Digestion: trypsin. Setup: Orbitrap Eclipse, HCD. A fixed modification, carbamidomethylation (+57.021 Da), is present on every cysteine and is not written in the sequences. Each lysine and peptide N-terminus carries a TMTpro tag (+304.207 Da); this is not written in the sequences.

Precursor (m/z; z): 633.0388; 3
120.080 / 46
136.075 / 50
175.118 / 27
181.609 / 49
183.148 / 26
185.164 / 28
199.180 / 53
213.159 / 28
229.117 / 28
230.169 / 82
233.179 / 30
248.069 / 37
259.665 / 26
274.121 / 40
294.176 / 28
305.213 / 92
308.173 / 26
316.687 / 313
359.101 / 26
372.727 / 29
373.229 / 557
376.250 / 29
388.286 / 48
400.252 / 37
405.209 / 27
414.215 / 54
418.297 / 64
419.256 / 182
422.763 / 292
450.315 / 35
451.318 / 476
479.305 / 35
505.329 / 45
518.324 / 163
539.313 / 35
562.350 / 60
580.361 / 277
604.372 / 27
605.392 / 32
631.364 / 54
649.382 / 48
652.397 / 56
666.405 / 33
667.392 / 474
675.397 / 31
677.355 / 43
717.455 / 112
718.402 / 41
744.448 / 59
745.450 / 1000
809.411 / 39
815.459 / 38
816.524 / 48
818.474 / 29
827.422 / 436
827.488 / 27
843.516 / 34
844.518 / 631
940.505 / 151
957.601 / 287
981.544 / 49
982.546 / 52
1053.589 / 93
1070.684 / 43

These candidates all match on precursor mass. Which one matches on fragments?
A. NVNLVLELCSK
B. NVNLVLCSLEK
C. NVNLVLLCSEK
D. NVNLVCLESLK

The answer is C. b and y ions with a match: 8 for A, 9 for B, 13 for C and 6 for D.

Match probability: 99%
Explained peaks:
ion	m/z
internal-LV-CO	185.164
internal-LV	213.159
internal-CS	248.069
internal-LC	274.121
intact tag	305.213
y4-H2O++	405.209
y4++	414.215
b1	419.256
y1	451.318
b2	518.324
y2-H2O	562.350
y2	580.361
a3	604.372
y3-H2O	649.382
y3	667.392
a4	717.455
b4	745.450
y4-H2O	809.411
a5	816.524
y4	827.422
b5-NH3	827.488
b5	844.518
y5	940.505
b6	957.601
y6	1053.589
b7	1070.684